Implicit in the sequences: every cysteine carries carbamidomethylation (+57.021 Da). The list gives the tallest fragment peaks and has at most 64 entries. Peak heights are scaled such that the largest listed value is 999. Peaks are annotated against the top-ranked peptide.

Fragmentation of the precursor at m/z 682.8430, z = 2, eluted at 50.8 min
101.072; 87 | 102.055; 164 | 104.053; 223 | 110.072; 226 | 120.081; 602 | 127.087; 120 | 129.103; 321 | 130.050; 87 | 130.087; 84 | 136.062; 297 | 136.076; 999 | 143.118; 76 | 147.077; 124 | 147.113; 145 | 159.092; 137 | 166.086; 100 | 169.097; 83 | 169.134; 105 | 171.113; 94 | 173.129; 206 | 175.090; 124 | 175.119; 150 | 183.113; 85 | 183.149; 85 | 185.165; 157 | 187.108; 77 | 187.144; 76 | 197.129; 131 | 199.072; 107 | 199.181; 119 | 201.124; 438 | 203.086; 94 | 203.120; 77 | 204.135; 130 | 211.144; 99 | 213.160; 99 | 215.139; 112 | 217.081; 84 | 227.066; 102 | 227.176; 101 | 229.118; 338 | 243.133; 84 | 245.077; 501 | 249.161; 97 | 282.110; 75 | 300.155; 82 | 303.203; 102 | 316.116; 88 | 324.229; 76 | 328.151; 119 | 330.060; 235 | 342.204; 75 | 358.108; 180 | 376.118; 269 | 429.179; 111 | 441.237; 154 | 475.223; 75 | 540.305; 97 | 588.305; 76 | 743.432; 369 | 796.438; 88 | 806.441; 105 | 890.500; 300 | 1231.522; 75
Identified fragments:
147.11 → y1 +K
204.14 → y2 +G
303.20 → y3 +V
743.43 → y7
890.50 → y8 +F
245.08 → b2 +ED
376.12 → b3 +M
129.10 → y1-H2O
130.09 → y1-NH3
187.11 → y2-NH3
227.07 → b2-H2O
358.11 → b3-H2O
102.06 → a1
217.08 → a2
328.15 → int. PTE
342.20 → int. EIV
441.24 → int. PTEI
540.31 → int. PTEIV
104.05 → imm. M
120.08 → imm. F
Likeliest peptide: EDMVFPTEIVGK
Estimated probability: 0.99
Mods: none | Theoretical neutral mass: 1363.6694 Da | Explained intensity: 39% | Backbone bonds with an ion: 7 of 11 | Protein match: Small ribosomal subunit protein eS7B (RPS7B, P48164) | Observed mass: 1363.671 Da | Residues the ladder does not order: E1-D2, P6-I9

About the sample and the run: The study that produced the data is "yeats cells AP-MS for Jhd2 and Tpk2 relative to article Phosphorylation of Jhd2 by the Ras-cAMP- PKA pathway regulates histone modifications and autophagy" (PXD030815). Sampled organism(s): Saccharomyces cerevisiae. Sample conditions: material: affinity-purified protein complexes from cell lysate; medium: YPD rich medium; time: grown to OD600 1.0; extract: anti-FLAG or IgG bead affinity purification, on-bead trypsin digest. The protease here was trypsin. Instrument: Q Exactive HF, HCD.